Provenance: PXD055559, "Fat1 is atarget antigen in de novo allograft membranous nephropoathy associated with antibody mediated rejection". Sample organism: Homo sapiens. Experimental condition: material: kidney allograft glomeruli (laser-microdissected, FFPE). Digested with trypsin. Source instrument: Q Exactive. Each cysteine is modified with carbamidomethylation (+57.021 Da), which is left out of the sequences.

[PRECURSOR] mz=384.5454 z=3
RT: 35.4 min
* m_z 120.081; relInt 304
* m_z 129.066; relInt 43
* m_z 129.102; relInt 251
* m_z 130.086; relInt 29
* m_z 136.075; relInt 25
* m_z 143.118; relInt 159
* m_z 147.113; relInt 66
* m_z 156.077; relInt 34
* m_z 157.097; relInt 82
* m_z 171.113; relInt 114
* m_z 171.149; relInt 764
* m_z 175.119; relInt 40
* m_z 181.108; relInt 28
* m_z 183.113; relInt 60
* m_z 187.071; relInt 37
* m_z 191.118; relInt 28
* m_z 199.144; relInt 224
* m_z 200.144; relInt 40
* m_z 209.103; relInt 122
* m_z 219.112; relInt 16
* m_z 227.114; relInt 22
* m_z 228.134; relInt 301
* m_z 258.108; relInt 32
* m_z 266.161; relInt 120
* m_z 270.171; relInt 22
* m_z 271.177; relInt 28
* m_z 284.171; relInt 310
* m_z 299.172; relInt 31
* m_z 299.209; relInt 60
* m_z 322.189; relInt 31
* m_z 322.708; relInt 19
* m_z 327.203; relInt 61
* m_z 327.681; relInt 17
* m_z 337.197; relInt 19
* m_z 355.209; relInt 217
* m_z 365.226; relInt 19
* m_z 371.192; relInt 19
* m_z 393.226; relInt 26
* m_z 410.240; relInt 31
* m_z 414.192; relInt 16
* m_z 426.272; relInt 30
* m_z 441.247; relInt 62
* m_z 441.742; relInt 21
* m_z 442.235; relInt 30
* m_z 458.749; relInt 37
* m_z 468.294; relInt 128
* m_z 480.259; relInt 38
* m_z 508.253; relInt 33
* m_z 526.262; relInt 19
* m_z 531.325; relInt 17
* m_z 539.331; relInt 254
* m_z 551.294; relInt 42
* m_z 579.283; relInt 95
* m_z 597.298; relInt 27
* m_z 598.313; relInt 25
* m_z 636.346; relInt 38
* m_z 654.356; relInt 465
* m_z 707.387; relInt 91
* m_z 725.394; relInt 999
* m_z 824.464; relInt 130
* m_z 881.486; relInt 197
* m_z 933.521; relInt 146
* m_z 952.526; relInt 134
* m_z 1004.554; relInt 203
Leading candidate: QAARVQPEPR
Probability: 0.50
Alternatives: n/a
Measured neutral mass: 1150.614 Da
Annotated peaks: 175.119 = y1 | 327.681 = b6²⁺ | 441.247 = y7²⁺ | 480.259 = y4-H2O | 636.346 = b6-H2O | 654.356 = b6 | 707.387 = y6-H2O | 725.394 = y6 | 881.486 = y7 | 952.526 = y8